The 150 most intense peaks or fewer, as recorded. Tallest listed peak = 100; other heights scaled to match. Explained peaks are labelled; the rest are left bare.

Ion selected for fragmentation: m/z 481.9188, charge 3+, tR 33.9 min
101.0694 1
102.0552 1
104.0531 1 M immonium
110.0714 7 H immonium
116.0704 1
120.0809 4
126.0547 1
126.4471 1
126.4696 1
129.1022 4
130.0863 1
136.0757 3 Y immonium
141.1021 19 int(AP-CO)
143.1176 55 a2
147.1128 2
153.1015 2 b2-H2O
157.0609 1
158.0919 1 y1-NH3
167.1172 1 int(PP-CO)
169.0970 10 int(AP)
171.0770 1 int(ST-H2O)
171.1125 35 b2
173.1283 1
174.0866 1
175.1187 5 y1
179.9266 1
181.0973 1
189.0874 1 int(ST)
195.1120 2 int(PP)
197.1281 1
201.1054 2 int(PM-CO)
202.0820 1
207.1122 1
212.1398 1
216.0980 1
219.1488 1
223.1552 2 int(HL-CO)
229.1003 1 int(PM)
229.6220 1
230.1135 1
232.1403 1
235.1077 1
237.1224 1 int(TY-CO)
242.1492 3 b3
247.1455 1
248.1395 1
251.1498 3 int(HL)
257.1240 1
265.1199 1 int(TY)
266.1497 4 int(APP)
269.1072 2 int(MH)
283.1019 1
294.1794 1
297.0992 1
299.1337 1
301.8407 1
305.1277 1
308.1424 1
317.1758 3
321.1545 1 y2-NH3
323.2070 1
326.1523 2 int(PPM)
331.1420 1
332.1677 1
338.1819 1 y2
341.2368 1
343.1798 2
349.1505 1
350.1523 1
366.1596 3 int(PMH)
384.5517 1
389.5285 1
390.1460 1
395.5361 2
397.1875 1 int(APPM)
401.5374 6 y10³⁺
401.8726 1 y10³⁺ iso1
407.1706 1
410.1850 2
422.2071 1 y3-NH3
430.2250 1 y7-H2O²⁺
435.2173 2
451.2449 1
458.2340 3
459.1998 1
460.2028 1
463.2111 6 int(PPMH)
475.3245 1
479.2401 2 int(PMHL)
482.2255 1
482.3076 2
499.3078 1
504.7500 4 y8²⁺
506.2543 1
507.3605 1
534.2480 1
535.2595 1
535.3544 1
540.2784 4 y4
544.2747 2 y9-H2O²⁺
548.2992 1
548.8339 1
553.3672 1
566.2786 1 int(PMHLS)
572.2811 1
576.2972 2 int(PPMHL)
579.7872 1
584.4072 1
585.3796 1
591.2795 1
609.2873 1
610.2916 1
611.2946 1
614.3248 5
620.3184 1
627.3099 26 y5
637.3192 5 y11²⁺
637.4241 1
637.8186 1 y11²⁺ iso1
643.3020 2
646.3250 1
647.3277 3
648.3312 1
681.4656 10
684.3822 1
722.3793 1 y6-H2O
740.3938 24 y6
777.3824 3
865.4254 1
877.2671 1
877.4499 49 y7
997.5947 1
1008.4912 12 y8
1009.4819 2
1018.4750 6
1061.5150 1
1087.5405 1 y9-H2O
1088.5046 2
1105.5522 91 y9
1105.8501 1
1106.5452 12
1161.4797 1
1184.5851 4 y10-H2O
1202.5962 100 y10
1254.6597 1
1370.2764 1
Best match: AVAPPMHLSTTYR 99%
Modifications: none
Calculated mass: 1442.7340 Da
Mass error: +0.4 ppm
Source protein: Uncharacterized protein (SMACR_00458, A0A8S8ZR84)
Precursor neutral mass: 1442.735 Da
Apparently also in the isolation window: WYGVPEGR, 2+, precursor 482.24. Ions: 232.1403 y2, 350.1523 b2, 407.1706 b3, 458.2340 y4, 614.3248 y6, 777.3824 y7

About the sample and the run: The sample is from Sordaria macrospora. Experimental condition: strain: R19027 (wild type); genotype: wild type; genome: PRJNA391581; material: mycelium; time: 7 days; medium: BMM liquid medium; method: trypsin digestion, pH 8. Cleavage enzyme: trypsin.